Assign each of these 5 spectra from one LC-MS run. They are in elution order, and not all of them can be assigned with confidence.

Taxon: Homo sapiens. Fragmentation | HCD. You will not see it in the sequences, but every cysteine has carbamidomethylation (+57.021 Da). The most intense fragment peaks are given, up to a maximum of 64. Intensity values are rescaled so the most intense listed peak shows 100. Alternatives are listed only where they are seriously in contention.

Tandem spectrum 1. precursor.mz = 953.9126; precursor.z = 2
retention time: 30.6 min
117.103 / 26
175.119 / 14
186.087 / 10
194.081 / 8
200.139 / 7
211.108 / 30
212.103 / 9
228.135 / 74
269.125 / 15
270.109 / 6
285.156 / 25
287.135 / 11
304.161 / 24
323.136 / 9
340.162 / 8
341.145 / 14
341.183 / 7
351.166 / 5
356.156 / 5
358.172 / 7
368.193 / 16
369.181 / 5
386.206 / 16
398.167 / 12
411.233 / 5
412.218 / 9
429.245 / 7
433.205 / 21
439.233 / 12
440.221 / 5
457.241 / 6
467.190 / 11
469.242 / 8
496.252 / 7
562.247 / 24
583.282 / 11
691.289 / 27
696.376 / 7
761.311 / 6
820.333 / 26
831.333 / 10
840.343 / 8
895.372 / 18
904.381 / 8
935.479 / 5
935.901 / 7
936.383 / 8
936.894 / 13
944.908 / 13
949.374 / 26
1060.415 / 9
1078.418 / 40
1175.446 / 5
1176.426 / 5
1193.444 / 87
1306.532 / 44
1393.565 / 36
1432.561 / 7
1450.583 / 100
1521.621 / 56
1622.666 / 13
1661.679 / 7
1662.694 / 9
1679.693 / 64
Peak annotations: 175.119 = y1 +R, 304.161 = y2 +E, 433.205 = y3 +E, 562.247 = y4 +E, 691.289 = y5 +E, 820.333 = y6 +E, 949.374 = y7 +E, 1078.418 = y8 +E, 1193.444 = y9 +D, 1306.532 = y10 +L, 1393.565 = y11 +S, 1450.583 = y12 +G, 1521.621 = y13 +A, 761.311 = y13^2, 1622.666 = y14 +T, 1679.693 = y15 +G, 840.343 = y15^2, 904.381 = y16^2 +Q, 228.135 = b2 +VQ, 285.156 = b3 +G, 386.206 = b4 +T, 457.241 = b5 +A, 287.135 = y2-NH3, 1060.415 = y8-H2O, 1176.426 = y9-NH3, 1432.561 = y12-H2O, 1661.679 = y15-H2O, 895.372 = y16-H2O^2, 211.108 = b2-NH3, 368.193 = b4-H2O, 369.181 = b4-NH3, 439.233 = b5-H2O, 496.252 = b6-H2O, 583.282 = b7-H2O, 200.139 = a2, 429.245 = a5, 944.908 = prec-H2O^2, 186.087 = QG internal, 358.172 = QGTA internal, 1662.694 = y15-H2O+i
Peptide matches:
- VQGTAGSLDEEEEEEER (0.99)
PTMs: none

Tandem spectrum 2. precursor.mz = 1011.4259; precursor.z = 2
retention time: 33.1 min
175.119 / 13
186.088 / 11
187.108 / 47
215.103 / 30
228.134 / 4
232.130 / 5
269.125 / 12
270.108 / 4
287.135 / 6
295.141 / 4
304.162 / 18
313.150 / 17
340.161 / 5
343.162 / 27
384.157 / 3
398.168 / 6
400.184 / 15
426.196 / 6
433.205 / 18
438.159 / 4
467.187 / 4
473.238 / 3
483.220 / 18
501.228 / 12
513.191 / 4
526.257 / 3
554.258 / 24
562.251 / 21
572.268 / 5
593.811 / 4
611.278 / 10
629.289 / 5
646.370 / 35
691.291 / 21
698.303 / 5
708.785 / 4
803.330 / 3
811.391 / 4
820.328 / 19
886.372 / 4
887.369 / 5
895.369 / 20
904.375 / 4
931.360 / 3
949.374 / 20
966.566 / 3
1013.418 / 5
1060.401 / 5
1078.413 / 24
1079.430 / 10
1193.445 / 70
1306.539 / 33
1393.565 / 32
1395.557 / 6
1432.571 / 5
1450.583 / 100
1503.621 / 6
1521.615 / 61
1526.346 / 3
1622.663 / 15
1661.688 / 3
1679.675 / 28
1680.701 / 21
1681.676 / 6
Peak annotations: 175.119 = y1 +R, 304.162 = y2 +E, 433.205 = y3 +E, 562.251 = y4 +E, 691.291 = y5 +E, 820.328 = y6 +E, 949.374 = y7 +E, 1078.413 = y8 +E, 1193.445 = y9 +D, 1306.539 = y10 +L, 1393.565 = y11 +S, 1450.583 = y12 +G, 1521.615 = y13 +A, 1622.663 = y14 +T, 1679.675 = y15 +G, 904.375 = y16^2 +Q, 215.103 = b2 +DV, 343.162 = b3 +Q, 400.184 = b4 +G, 501.228 = b5 +T, 572.268 = b6 +A, 629.289 = b7 +G, 287.135 = y2-NH3, 931.360 = y7-H2O, 1060.401 = y8-H2O, 1432.571 = y12-H2O, 1503.621 = y13-H2O, 803.330 = y14-NH3^2, 1661.688 = y15-H2O, 895.369 = y16-H2O^2, 483.220 = b5-H2O, 554.258 = b6-H2O, 611.278 = b7-H2O, 698.303 = b8-H2O, 811.391 = b9-H2O, 187.108 = a2, 473.238 = a5, 186.088 = QG internal, 228.134 = VQ internal
Peptide matches:
- DVQGTAGSLDEEEEEEER (0.99)
PTMs: none

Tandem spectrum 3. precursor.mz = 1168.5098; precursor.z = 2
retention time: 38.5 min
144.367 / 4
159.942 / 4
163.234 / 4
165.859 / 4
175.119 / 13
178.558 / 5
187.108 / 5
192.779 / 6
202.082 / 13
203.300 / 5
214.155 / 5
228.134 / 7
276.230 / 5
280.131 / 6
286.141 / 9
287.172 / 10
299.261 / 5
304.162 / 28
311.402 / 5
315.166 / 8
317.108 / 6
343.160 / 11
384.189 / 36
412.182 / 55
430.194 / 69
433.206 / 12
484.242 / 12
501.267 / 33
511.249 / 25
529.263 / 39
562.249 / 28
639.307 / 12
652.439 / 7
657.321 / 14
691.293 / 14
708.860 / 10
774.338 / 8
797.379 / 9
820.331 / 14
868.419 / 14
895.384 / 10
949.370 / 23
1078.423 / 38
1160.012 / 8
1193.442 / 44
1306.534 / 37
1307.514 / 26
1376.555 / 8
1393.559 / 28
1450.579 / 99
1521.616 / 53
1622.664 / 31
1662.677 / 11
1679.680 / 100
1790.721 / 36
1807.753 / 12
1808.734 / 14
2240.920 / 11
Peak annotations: 175.119 = y1 +R, 304.162 = y2 +E, 433.206 = y3 +E, 562.249 = y4 +E, 691.293 = y5 +E, 820.331 = y6 +E, 949.370 = y7 +E, 1078.423 = y8 +E, 1193.442 = y9 +D, 1306.534 = y10 +L, 1393.559 = y11 +S, 1450.579 = y12 +G, 1521.616 = y13 +A, 1622.664 = y14 +T, 1679.680 = y15 +G, 1807.753 = y16 +Q, 202.082 = b3 +SGG, 315.166 = b4 +L, 430.194 = b5 +D, 529.263 = b6 +V, 657.321 = b7 +Q, 1376.555 = y11-NH3, 1662.677 = y15-NH3, 1790.721 = y16-NH3, 895.384 = y16-H2O^2, 412.182 = b5-H2O, 511.249 = b6-H2O, 639.307 = b7-H2O, 797.379 = b9-H2O, 868.419 = b10-H2O, 287.172 = a4, 501.267 = a6, 228.134 = VQ internal, 286.141 = GLD internal, 343.160 = DVQ internal
Peptide matches:
- SGGLDVQGTAGSLDEEEEEEER (0.99)
PTMs: none

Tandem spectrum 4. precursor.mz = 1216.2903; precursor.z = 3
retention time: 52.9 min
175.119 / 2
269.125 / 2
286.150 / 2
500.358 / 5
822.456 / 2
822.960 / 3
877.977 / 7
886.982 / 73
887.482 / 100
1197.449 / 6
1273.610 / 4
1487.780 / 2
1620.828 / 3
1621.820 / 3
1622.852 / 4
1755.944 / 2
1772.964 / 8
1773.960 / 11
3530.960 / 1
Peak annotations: 175.119 = y1 +R, 822.456 = y12^2, 822.960 = y12^2+i
Peptide matches:
- KELEDAYWKDDDKHVMRKEQRKEEKEKR (0.60)
- something unlisted (0.40)

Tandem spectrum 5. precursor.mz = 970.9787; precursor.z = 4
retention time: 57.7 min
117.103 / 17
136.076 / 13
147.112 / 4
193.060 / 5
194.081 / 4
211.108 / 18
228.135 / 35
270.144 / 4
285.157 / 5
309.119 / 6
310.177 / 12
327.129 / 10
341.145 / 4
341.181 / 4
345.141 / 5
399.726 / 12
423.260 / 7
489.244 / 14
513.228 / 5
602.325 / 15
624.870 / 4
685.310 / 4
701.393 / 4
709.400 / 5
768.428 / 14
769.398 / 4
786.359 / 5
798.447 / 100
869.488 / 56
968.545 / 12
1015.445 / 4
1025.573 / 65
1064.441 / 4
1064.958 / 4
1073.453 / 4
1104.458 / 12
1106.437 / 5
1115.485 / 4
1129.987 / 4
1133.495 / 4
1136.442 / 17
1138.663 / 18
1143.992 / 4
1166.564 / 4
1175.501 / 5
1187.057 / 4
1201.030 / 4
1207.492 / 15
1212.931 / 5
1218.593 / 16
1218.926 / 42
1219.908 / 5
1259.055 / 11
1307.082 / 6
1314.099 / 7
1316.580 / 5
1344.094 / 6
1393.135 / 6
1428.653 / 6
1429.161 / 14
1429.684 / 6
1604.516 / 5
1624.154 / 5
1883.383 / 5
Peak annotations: 228.135 = b2 +VQ, 285.157 = b3 +G, 1428.653 = b25^2, 624.870 = y12-NH3^2, 211.108 = b2-NH3, 1429.161 = b25^2+i
Peptide matches:
- VQGTAGSLDEEEEEEERFHTVLEQLGVAPVLGKQR selected as M+1 (0.30)
- VQGTAGSLDEEEEEEERFHTVLEQ(deam)LGVAPVLGKQR (0.15)
- VQGTAGSLDEEEEEEERFHTVLEQLGVAPVLGKQ(deam)R (0.15)
- something unlisted (0.40)